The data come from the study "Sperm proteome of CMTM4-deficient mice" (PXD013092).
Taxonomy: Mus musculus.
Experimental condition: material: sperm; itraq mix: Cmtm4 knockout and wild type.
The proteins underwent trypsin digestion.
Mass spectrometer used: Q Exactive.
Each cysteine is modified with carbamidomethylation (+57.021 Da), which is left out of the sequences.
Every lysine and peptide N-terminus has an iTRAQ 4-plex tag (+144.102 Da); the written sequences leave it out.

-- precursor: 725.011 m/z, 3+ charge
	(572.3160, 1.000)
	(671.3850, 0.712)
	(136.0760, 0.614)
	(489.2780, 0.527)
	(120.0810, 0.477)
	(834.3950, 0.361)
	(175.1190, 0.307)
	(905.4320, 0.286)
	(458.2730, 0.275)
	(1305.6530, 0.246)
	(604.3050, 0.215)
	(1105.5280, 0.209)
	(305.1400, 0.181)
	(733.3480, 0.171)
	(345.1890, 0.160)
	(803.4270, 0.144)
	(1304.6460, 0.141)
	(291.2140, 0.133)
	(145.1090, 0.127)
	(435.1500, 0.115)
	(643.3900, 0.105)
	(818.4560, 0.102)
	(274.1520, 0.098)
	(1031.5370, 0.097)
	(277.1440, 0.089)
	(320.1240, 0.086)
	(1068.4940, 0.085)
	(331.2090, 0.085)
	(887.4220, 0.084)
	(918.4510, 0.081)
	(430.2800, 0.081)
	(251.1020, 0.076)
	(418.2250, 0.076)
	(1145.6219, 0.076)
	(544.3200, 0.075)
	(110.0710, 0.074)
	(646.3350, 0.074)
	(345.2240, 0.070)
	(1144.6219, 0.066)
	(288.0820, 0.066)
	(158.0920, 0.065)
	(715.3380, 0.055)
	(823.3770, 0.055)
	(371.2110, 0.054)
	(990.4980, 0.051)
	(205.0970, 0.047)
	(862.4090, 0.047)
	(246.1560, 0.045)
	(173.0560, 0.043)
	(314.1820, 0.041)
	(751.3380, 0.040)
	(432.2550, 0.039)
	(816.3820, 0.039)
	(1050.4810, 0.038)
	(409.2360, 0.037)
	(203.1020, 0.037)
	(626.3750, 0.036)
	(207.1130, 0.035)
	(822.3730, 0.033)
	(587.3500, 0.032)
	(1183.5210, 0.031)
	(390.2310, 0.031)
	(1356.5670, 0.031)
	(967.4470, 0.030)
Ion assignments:
mz,ion
175.1190,y1 +R
331.2090,y3 +GV
432.2550,y4 +T
489.2780,y5 +G
604.3050,y6 +D
733.3480,y7 +E
834.3950,y8 +T
905.4320,y9 +A
1068.4940,y10 +Y
1183.5210,y11 +D
274.1520,b1 +E
345.1890,b2 +A
458.2730,b3 +L
572.3160,b4 +N
671.3850,b5 +V
818.4560,b6 +F
990.4980,b8 +GD
1105.5280,b9 +D
158.0920,y1-NH3
314.1820,y3-NH3
715.3380,y7-H2O
816.3820,y8-H2O
887.4220,y9-H2O
1050.4810,y10-H2O
246.1560,a1
430.2800,a3
544.3200,a4
643.3900,a5
173.0560,internal GD
205.0970,internal FG
288.0820,internal GDD
320.1240,internal FGD
435.1500,internal FGDD
120.0810,imm F
136.0760,imm Y
145.1090,tag ion
Interpretation: EALNVFGDDYATEDGTGVR
Match confidence: almost certain
Mods: only the fixed ones
Chemical formula: C90[13C]3H141N24[15N]O35
Intensity explained: 77%
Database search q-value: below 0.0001
Source protein: UDP-glucose 4-epimerase (Gale, Q8R059)
Species: Mus musculus
Order not shown by the fragments: G7-D8, G17-V18